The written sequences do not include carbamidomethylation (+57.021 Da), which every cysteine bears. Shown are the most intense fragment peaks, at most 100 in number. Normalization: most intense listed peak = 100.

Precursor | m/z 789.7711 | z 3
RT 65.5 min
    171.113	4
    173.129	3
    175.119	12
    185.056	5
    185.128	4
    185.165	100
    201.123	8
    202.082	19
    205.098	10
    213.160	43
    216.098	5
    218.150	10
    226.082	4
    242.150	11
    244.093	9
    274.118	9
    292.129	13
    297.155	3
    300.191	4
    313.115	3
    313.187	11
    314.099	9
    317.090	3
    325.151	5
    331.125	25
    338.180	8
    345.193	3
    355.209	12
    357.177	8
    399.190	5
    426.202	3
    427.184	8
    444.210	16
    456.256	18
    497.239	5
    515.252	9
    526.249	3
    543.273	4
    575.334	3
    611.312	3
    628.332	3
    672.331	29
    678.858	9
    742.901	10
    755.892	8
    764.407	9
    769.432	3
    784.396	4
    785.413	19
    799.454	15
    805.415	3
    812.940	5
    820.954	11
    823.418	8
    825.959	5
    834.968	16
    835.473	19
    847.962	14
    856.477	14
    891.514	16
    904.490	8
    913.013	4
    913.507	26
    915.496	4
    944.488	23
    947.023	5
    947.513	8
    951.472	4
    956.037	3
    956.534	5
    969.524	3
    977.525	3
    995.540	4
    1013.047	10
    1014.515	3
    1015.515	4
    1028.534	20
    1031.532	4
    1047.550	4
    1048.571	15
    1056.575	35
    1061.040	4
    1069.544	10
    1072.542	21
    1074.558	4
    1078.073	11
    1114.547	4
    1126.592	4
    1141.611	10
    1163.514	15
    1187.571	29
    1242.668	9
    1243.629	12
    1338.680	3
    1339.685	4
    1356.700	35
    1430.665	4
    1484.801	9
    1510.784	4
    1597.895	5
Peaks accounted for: -
Best candidate: no reliable match
Measured neutral mass: 2366.291 Da

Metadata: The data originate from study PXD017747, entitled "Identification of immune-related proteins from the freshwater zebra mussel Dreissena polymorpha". Source organism: Dreissena polymorpha. The protein sample was treated with trypsin for digestion. Mass spectrometer used: Q Exactive HF.